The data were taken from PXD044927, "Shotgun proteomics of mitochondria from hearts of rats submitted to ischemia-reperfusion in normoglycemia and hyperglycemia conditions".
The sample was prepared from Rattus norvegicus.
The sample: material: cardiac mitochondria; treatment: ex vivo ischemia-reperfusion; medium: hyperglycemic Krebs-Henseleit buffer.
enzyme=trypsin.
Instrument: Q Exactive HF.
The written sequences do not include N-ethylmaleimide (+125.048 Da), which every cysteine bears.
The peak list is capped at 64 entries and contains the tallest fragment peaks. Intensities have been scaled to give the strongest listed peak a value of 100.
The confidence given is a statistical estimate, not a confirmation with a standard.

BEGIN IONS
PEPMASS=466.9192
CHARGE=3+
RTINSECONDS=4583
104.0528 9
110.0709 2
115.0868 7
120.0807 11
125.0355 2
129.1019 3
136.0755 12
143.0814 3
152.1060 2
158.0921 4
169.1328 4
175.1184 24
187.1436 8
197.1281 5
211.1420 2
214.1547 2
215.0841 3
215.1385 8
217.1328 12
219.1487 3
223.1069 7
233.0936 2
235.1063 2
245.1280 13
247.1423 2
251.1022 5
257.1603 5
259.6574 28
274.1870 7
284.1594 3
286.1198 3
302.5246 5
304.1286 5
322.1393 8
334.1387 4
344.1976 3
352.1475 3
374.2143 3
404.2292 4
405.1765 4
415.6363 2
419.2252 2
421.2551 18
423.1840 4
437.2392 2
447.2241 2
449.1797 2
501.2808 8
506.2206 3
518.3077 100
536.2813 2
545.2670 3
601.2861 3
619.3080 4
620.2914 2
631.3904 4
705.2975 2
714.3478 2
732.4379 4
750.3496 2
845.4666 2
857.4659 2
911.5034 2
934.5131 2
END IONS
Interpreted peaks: 518.31 y4 | 259.66 y4^2 | 175.12 y1 | 421.26 y3 | 245.13 int. PF | 136.08 Imm-Y | 217.13 int. PF-28 | 120.08 Imm-F | 104.05 Imm-M | 501.28 y4-17 | 187.14 a2 | 322.14 int. SYA | 215.14 b2 | 274.19 y2 | 223.11 int. SY-28 | 197.13 b2-18 | 251.10 int. SY | 304.13 int. SYA-18 | 257.16 y2-17 | 334.14 int. TSY-18 | 423.18 int. TSYA | 158.09 y1-17 | 732.44 y6 | 631.39 y5 | 404.23 y3-17 | 344.20 int. PFV | 219.15 int. FV-28 | 284.16 b3-18 | 352.15 int. TSY | 215.08 int. MT-18 | 447.22 b4-18 | 845.47 y7-18 | 247.14 int. FV | 750.35 b7-18 | 934.51 y8 | 235.11 int. YA | 233.09 int. MT | 211.14 int. IP
Sequence: LTSYAMTIPFVR [99%]
Modifications: none
Chemical formula: C65H103N15O17S
Share of listed intensity explained: 83%
Bond coverage: 8 of 11
Organism: Rattus norvegicus
Precursor neutral mass: 1397.736 Da
Residues whose order the peaks leave open: L1-T2, S3-Y4, A5-M6